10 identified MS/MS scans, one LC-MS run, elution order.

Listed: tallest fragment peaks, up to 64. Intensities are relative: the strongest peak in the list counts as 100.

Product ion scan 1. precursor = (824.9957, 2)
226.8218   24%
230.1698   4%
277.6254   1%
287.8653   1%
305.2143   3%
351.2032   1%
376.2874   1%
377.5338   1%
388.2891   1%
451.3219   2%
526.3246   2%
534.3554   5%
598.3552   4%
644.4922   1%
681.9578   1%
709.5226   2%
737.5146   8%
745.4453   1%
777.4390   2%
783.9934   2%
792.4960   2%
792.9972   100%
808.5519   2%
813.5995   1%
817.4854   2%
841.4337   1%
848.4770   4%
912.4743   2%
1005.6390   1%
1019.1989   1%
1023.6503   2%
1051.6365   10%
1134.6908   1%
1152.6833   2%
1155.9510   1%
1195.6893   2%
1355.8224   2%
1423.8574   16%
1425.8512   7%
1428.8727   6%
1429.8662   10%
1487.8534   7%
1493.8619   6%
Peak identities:
451.3219  y1
598.3552  y2
841.4337  y5
912.4743  y6
737.5146  b1
808.5519  b2
1051.6365  b5
526.3246  b5^2+
534.3554  y2-CH4SO
777.4390  y5-CH4SO
848.4770  y6-CH4SO
709.5226  a1
792.9972  parent-CH4SO^2+
305.2143  cleaved tag
Leading candidate: (+304.21)-K(+304.21)AGADM(+15.99)K(+304.21)
How sure: high
Explained intensity: 57%; Measured neutral mass: 1647.977 Da; Order taken from the database: G3-D5

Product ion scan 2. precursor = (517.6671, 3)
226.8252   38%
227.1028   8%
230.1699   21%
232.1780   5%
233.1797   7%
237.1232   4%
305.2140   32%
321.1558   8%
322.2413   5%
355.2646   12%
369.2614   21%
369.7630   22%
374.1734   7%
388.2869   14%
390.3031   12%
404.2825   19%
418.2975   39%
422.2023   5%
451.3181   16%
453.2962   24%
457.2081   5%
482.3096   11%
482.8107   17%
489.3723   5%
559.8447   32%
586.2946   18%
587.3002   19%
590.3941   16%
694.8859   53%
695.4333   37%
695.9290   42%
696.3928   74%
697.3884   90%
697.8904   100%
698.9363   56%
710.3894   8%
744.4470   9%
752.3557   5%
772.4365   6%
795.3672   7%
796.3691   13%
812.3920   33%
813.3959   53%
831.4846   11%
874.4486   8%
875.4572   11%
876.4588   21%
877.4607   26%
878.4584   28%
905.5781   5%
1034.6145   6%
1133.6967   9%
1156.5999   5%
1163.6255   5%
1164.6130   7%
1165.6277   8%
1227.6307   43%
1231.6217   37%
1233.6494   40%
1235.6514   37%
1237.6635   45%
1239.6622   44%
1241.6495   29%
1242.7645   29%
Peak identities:
451.3181  y1
905.5781  y5
453.2962  y5^2+
1034.6145  y6
1133.6967  y7
418.2975  b1
831.4846  b5
590.3941  y2-NH3
390.3031  a1
489.3723  a2
305.2140  cleaved tag
Leading candidate: (+304.21)-IVEGQIRK(+304.21)
How sure: high
Explained intensity: 12%; Measured neutral mass: 1549.979 Da; Order taken from the database: G4-Q5, I6-R7

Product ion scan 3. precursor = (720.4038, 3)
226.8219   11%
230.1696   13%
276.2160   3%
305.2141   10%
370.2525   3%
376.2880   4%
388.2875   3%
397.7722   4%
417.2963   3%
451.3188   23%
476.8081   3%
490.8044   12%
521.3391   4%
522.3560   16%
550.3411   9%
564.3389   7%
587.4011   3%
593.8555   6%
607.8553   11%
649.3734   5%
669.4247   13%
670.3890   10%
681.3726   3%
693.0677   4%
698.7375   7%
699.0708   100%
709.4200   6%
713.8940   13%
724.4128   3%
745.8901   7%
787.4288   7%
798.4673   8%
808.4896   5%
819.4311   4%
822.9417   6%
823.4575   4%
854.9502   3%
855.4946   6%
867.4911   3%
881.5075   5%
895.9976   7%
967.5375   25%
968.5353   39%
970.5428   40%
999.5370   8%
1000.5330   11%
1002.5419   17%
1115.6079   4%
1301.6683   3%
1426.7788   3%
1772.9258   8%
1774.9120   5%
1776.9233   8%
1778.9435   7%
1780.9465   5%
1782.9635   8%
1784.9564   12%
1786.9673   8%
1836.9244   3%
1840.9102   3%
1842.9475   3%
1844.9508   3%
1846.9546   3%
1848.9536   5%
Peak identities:
451.3188  y1
522.3560  y2
669.4247  y3
798.4673  y4
397.7722  b2^2+
490.8044  b4^2+
564.3389  b5^2+
607.8553  b6^2+
681.3726  b7^2+
745.8901  b8^2+
819.4311  b9^2+
854.9502  b10^2+
881.5075  y5-CH4SO
968.5353  y6-CH4SO
1115.6079  y7-CH4SO
1301.6683  y9-CH4SO
1780.9465  y10-NH3
1426.7788  b8-CH4SO
699.0708  parent-CH4SO^3+
305.2141  cleaved tag
Leading candidate: (+304.21)-GK(+304.21)GEFSM(+15.99)EFAK(+304.21)
How sure: very high
Explained intensity: 46%; Measured neutral mass: 2158.190 Da; Order taken from the database: G1-K2, G3-E4

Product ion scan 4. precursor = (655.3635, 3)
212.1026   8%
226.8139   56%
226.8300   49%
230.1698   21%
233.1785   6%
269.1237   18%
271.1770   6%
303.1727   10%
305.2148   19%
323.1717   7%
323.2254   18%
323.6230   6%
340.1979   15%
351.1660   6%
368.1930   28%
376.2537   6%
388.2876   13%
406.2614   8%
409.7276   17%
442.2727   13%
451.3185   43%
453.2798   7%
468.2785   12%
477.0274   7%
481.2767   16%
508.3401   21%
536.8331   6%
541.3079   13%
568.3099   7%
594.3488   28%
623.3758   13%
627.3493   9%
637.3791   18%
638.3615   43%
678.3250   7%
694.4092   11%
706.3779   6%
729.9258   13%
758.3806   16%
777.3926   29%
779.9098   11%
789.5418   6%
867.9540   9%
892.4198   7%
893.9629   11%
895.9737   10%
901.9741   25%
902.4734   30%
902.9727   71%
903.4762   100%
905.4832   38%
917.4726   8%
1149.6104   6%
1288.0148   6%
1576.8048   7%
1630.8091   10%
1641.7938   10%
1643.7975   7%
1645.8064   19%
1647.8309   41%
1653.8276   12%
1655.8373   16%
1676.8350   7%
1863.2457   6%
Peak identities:
678.3250  y6
777.3926  y7
892.4198  y8
706.3779  y10^2+
779.9098  y11^2+
406.2614  b1
536.8331  b4^2+
594.3488  b5^2+
694.4092  b7^2+
729.9258  b8^2+
305.2148  cleaved tag
Leading candidate: (+304.21)-TFSK(+304.21)DVTAMAER
How sure: high
Explained intensity: 13%; Measured neutral mass: 1963.069 Da; Order taken from the database: S3-K4, M9-R12

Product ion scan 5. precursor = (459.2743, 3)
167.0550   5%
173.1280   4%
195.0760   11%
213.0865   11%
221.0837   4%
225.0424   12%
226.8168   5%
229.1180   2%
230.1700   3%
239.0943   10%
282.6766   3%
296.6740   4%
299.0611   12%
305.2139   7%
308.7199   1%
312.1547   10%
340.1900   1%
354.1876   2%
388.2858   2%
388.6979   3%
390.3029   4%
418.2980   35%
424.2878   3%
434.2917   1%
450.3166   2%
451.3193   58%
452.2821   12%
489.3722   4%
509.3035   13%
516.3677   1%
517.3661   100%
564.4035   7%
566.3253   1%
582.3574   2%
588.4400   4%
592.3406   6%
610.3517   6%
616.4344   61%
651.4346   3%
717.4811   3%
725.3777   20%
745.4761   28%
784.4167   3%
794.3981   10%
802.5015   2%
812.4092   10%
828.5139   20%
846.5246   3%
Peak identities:
451.3193  y1
564.4035  y2
651.4346  y3
452.2821  b1
509.3035  b2
610.3517  b3
725.3777  b4
812.4092  b5
434.2917  y1-NH3
592.3406  b3-H2O
794.3981  b5-H2O
424.2878  a1
582.3574  a3
784.4167  a5
305.2139  cleaved tag
Leading candidate: (+304.21)-FGTDSLK(+304.21)
How sure: very high
Explained intensity: 30%; Measured neutral mass: 1374.801 Da; Order taken from the database: none

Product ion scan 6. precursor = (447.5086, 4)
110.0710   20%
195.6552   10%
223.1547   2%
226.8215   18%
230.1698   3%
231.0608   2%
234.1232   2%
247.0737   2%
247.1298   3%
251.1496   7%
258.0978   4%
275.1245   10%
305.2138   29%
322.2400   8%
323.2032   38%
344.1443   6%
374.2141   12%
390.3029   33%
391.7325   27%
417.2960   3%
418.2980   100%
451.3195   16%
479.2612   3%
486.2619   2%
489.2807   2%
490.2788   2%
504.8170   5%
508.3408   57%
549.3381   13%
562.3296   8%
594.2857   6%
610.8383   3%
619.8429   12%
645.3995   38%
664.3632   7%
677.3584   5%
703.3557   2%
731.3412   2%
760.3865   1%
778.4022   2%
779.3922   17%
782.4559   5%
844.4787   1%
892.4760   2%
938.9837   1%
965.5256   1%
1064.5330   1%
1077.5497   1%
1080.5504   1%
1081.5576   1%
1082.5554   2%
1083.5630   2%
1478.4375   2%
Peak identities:
451.3195  y1
508.3408  y2
645.3995  y3
323.2032  y3^2+
782.4559  y4
391.7325  y4^2+
504.8170  y6^2+
562.3296  y7^2+
619.8429  y8^2+
418.2980  b1
549.3381  b2
664.3632  b3
779.3922  b4
892.4760  b5
610.8383  y8-H2O^2+
390.3029  a1
223.1547  internal IH-CO
231.0608  internal DD
247.0737  internal MD
247.1298  internal HH-CO
251.1496  internal IH
275.1245  internal HH
344.1443  internal DDL
479.2612  internal DLIH
110.0710  imm H
305.2138  cleaved tag
Leading candidate: (+304.21)-IMDDLIHHGK(+304.21)
How sure: very high
Explained intensity: 83%; Measured neutral mass: 1786.005 Da; Order taken from the database: none

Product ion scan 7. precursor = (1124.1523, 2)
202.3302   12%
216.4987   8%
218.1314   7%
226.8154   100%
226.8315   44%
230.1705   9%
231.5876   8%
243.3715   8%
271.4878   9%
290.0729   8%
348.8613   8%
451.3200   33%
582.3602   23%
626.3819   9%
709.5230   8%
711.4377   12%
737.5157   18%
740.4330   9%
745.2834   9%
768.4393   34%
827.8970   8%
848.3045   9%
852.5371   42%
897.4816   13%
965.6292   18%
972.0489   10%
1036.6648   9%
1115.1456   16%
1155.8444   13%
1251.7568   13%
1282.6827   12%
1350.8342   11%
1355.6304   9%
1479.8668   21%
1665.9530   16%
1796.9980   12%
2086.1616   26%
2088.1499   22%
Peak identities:
451.3200  y1
582.3602  y2
768.4393  y3
897.4816  y4
1282.6827  y8
737.5157  b1
852.5371  b2
965.6292  b3
1036.6648  b4
1251.7568  b6
626.3819  b6^2+
1350.8342  b7
1479.8668  b8
740.4330  b8^2+
1665.9530  b9
1796.9980  b10
709.5230  a1
1115.1456  parent-H2O^2+
Leading candidate: (+304.21)-K(+304.21)DIATNVEWMK(+304.21)
How sure: very high
Explained intensity: 48%; Measured neutral mass: 2246.290 Da; Order taken from the database: T5-N6

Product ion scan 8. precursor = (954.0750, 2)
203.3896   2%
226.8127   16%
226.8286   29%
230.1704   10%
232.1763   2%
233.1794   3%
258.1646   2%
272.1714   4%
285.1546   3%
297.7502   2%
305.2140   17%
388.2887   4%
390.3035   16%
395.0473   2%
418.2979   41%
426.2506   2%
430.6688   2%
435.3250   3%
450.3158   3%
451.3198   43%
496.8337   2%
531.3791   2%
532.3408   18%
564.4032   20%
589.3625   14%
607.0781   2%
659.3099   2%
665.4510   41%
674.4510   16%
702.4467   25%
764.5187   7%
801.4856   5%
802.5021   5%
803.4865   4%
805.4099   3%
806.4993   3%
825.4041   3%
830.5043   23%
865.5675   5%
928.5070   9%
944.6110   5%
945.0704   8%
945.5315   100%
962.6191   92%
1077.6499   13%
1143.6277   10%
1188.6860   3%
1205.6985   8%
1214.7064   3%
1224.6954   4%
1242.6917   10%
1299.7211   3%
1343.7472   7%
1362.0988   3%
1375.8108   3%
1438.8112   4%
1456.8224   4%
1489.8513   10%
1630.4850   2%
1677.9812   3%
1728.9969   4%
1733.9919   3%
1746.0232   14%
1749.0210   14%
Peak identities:
451.3198  y1
564.4032  y2
665.4510  y3
764.5187  y4
865.5675  y5
962.6191  y6
1077.6499  y7
1205.6985  y8
1375.8108  y10
1489.8513  y11
418.2979  b1
532.3408  b2
589.3625  b3
702.4467  b4
830.5043  b5
945.5315  b6
1143.6277  b8
1242.6917  b9
1343.7472  b10
1456.8224  b11
944.6110  y6-H2O
1188.6860  y8-NH3
928.5070  b6-NH3
1224.6954  b9-H2O
1438.8112  b11-H2O
390.3035  a1
674.4510  a4
1214.7064  a9
945.0704  parent-H2O^2+
285.1546  internal NGL
305.2140  cleaved tag
Leading candidate: (+304.21)-INGLQDPTVTLK(+304.21)
How sure: very high
Explained intensity: 78%; Measured neutral mass: 1906.135 Da; Order taken from the database: none

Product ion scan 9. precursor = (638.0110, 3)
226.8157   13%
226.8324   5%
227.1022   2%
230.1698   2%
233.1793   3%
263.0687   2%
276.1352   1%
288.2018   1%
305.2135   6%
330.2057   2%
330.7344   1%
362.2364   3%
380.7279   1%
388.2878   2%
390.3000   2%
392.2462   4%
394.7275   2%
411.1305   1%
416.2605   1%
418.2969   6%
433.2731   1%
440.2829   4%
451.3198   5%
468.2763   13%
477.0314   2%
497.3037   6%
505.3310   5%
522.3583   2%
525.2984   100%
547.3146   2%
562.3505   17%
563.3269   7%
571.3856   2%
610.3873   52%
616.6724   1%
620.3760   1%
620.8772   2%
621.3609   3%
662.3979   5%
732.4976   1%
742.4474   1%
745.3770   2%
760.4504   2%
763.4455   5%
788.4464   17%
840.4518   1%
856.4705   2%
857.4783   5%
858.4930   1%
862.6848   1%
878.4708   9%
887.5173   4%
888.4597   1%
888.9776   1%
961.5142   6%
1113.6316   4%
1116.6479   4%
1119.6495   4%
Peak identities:
288.2018  y2
416.2605  y3
563.3269  y4
662.3979  y5
763.4455  y6
878.4708  y7
392.2462  b1
505.3310  b2
562.3505  b3
788.4464  b5
887.5173  b6
961.5142  y8-CH4SO
760.4504  a5
616.6724  parent-CH4SO^3+
305.2135  cleaved tag
Leading candidate: (+304.21)-SIGPEVM(+15.99)DTVFQIR
How sure: very high
Explained intensity: 25%; Measured neutral mass: 1911.011 Da; Order taken from the database: P4-E5, I13-R14

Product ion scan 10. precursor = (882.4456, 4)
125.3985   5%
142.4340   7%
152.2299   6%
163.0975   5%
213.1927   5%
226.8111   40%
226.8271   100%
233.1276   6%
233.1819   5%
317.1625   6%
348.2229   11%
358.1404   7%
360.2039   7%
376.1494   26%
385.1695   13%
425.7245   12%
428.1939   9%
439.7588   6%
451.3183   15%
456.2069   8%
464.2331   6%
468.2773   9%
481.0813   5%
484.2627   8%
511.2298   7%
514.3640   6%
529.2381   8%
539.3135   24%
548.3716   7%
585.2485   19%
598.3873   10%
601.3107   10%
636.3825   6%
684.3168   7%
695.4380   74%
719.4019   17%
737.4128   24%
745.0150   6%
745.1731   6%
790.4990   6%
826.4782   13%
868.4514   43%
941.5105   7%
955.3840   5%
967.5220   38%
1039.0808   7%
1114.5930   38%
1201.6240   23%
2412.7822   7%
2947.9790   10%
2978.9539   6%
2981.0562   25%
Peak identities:
451.3183  y1
598.3873  y2
695.4380  y3
348.2229  y3^2+
826.4782  y4
941.5105  y5
1201.6240  y7
601.3107  y7^2+
468.2773  b1
539.3135  b2
737.4128  b4
868.4514  b5
967.5220  b6
1114.5930  b7
719.4019  b4-H2O
376.1494  internal PYD
385.1695  internal PTAD
428.1939  internal PAMQ
456.2069  internal PTADA
585.2485  internal PTADAE
Leading candidate: (+304.21)-YAPTMVFPTADAEVPAMQTPYDMPFK(+304.21)
How sure: high
Explained intensity: 55%; Measured neutral mass: 3525.753 Da; Order taken from the database: P3-T4, P8-T19, P20-Y21

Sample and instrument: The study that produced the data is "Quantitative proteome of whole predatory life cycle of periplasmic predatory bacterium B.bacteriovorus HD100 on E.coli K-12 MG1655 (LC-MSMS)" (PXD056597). The sample was sourced from Bdellovibrio bacteriovorus HD100. Experimental condition: strain: HD100 and K-12 MG1655; material: cell pellet; genotype: wild type; medium: Ca/HEPES buffer. Protease for the digest: trypsin. The measurements were made on Orbitrap Fusion Lumos.